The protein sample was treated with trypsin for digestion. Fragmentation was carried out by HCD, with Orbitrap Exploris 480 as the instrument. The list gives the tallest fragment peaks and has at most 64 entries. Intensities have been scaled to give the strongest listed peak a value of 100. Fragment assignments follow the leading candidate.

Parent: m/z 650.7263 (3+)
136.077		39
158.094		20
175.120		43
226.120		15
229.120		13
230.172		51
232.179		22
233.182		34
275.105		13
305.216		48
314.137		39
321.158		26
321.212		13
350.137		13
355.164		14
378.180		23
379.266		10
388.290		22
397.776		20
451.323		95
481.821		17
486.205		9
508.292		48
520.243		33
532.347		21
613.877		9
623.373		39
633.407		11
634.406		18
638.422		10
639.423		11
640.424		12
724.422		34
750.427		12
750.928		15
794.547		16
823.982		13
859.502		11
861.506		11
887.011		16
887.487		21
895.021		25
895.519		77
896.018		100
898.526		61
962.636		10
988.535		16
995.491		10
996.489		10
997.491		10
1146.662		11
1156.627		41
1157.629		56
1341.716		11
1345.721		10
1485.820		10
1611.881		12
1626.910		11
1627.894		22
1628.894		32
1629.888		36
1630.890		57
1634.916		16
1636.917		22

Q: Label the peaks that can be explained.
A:
451.32 y1+
623.37 y3+
724.42 y4+
887.49 y5+
988.54 y6+
1156.63 y8+
794.55 b2+
397.78 b2++
962.64 b4+
481.82 b4++
532.35 b5++
613.88 b6++
750.43 b9++
136.08 Y immonium
305.22 intact tag
750.93 b9++ isotope
1157.63 y8+ isotope

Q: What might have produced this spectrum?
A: [+304.2071]-GK[+304.2071]PATYTGDK[+304.2071] (prob. 0.99)

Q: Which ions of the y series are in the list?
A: y1, y3, y4, y5, y6 and y8.